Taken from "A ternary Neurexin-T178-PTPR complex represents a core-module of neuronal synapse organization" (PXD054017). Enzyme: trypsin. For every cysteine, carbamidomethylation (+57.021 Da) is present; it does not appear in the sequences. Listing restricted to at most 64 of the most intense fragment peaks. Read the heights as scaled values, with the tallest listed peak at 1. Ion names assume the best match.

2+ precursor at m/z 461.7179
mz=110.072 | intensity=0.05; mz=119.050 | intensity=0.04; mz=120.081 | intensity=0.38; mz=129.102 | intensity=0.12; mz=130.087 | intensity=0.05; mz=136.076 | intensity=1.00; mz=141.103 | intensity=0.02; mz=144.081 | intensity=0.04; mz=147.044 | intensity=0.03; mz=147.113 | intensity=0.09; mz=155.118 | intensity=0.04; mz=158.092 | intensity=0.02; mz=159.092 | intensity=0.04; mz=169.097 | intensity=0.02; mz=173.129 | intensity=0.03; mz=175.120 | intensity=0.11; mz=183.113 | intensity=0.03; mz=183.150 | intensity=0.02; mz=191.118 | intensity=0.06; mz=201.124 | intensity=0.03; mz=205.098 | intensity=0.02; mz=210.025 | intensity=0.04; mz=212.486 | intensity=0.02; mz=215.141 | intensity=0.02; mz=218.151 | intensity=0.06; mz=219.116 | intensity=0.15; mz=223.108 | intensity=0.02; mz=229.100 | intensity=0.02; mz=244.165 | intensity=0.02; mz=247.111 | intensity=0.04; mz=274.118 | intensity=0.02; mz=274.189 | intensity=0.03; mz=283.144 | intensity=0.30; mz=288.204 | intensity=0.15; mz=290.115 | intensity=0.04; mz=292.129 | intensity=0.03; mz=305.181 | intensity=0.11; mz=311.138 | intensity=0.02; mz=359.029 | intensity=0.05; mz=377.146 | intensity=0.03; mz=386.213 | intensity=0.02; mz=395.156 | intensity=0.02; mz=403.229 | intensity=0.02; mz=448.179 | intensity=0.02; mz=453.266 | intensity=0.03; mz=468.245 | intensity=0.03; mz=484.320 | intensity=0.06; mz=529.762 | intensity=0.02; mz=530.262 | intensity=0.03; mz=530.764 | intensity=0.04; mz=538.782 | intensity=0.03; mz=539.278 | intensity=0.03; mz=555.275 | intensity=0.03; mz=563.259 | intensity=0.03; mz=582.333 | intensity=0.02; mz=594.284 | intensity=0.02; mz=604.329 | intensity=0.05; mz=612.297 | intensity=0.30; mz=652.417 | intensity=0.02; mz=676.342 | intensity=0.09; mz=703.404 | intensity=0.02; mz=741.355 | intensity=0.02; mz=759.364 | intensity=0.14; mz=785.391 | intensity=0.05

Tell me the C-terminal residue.
Residue: lysine (K).

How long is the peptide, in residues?
8 residues.

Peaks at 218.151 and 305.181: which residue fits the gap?
The spacing of 87.030 matches serine (S), whose residue mass is 87.032.

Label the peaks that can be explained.
y1: 147.113
y2: 218.151
y3: 305.181
y4: 468.245
y5: 555.275
y6: 612.297
y7: 759.364
b2: 311.138
y1-H2O: 129.102
y1-NH3: 130.087
y2-NH3: 201.124
y6-H2O: 594.284
y7-H2O: 741.355
a2: 283.144
int FG: 205.098
int FGS-H2O: 274.118
int FGS: 292.129
int GSYS: 395.156
imm F: 120.081
imm Y: 136.076

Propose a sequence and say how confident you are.
YFGSYSAK [99%]

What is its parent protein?
Immunoglobulin superfamily member 2 (Cd101, A8E0Y8, Mus musculus), residues 130 to 137; it is shared, with other genes numbering 3.

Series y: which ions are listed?
y1, y2, y3, y4, y5, y6 and y7.